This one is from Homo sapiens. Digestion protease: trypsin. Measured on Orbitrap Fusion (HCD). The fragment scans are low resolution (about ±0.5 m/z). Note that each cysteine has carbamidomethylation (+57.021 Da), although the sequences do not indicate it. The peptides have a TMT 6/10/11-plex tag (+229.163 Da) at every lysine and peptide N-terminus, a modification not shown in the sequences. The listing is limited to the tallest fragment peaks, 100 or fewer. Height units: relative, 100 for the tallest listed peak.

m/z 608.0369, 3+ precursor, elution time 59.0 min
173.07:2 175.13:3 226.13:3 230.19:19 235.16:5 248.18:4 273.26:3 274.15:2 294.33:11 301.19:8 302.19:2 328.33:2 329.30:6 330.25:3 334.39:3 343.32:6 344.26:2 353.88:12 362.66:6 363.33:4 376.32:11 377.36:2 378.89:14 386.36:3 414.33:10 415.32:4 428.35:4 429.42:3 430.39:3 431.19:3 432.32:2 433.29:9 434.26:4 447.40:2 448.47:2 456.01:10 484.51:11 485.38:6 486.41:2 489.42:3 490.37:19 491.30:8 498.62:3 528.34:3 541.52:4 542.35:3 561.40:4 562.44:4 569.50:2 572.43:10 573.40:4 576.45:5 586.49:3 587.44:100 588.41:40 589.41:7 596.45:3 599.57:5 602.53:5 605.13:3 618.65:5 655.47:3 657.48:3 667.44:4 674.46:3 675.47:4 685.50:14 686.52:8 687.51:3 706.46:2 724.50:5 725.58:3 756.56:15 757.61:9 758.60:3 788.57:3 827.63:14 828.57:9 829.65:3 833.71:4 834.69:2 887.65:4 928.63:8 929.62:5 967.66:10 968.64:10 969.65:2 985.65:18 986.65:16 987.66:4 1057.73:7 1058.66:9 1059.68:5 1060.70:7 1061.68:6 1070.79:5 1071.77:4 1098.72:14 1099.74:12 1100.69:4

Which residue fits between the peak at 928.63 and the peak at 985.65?
Peak-to-peak difference 57.02; matches glycine (G), residue mass 57.02.

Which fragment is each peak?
{"y1 +K": 376.32, "y2 +G": 433.29, "y3 +G": 490.37, "y4 +P": 587.44, "y4(2+)": 294.33, "y5 +H": 724.50, "b1 +A": 301.19, "b4 +IAS": 572.43, "b5 +L": 685.50, "b6 +A": 756.56, "b6(2+)": 378.89, "b7 +A": 827.63, "b8 +T": 928.63, "b9 +G": 985.65, "b10 +L": 1098.72, "y5-H2O": 706.46, "b8-H2O(2+)": 456.01, "b9-H2O": 967.66, "b9-H2O(2+)": 484.51, "a1": 273.26, "a2": 386.36, "b2 or b7(2+)": 414.33, "y1+i": 377.36, "y2+i": 434.26, "y3+i": 491.30, "b4+i": 573.40, "y4+i": 588.41, "b5+i": 686.52, "y5+i": 725.58, "b6+i": 757.61, "b7+i": 828.57, "b8+i": 929.62, "b10+i": 1099.74}

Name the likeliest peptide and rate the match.
* AIASLAATGLHPGGK - 99%

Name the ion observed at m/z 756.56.
The identity of the m/z 756.56 peak is b6: the first 6 residues (AIASLA), charge 1+.

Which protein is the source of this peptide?
Pumilio homolog 3 (PUM3, Q15397), residues 528 to 542.

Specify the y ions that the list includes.
y1, y2, y3, y4 and y5.